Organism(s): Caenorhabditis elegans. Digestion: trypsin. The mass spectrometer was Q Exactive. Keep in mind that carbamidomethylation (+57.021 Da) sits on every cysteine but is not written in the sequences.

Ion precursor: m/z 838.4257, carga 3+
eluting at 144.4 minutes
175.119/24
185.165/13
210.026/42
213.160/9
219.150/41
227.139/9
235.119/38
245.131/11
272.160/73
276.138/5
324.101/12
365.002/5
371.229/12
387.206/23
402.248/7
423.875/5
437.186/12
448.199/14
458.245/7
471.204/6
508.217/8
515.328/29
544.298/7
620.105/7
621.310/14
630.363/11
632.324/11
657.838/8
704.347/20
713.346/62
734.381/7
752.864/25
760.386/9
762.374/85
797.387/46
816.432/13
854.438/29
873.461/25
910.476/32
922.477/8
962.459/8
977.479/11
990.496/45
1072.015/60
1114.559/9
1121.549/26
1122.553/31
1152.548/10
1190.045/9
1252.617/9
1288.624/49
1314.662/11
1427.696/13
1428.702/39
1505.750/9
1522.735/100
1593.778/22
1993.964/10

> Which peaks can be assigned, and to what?
y1 +R 175.119
y3 +LN 402.248
y4 +L 515.328
y5 +D 630.363
y6 +W 816.432
y10 1288.624
y11++ +H 713.346
y12 +P 1522.735
y13 +A 1593.778
y13++ 797.387
y15++ +LL 910.476
y16++ +C 990.496
y17++ +Y 1072.015
y18++ +V 1121.549
b3 +SAI 272.160
b4 +V 371.229
y11-H2O++ 704.347
y12-H2O++ 752.864
int(IV-CO) 185.165
int(IV) 213.160
int(PH) 235.119
int(YC) 324.101
int(CLL) 387.206
int(YCL) 437.186
int(CLLA) 458.245

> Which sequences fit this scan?
  SAIVYCLLAPHTNEQWDLLNR (firm, 99%)